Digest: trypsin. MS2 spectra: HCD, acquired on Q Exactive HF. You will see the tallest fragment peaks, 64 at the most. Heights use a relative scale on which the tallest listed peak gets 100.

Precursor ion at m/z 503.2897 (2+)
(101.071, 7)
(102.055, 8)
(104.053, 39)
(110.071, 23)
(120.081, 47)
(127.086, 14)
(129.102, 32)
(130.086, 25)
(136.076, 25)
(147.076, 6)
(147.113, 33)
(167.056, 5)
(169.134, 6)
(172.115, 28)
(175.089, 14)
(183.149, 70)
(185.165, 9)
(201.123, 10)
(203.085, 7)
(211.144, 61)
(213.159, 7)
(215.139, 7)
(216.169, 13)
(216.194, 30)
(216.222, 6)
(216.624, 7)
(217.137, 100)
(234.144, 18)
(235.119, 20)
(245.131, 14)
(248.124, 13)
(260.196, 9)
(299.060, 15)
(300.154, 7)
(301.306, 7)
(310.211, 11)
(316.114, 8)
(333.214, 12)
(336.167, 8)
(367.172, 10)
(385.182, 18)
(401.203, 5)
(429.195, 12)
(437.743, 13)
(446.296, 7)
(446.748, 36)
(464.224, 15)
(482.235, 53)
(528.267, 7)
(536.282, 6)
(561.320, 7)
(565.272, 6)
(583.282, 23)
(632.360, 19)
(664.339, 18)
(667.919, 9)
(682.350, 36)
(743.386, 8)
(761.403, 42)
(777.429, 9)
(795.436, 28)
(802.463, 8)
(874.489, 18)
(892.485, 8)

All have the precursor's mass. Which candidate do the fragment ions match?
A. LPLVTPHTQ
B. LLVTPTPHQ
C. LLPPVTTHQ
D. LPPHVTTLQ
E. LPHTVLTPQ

Candidate A, LPLVTPHTQ. For the b and y ions, the match counts are 10 for A, 4 for B, 5 for C, 6 for D and 5 for E.

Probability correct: 99%
Matched peaks: 101.071 is immonium Q | 110.071 is immonium H | 147.076 is y1 | 183.149 is a2 | 211.144 is b2 | 248.124 is y2 | 310.211 is PLV internal | 336.167 is TPH internal | 367.172 is y3-H2O | 385.182 is y3 | 437.743 is y8-H2O^2 | 446.748 is y8^2 | 464.224 is y4-H2O | 482.235 is y4 | 565.272 is y5-H2O | 583.282 is y5 | 664.339 is y6-H2O | 682.350 is y6 | 777.429 is y7-H2O | 795.436 is y7 | 892.485 is y8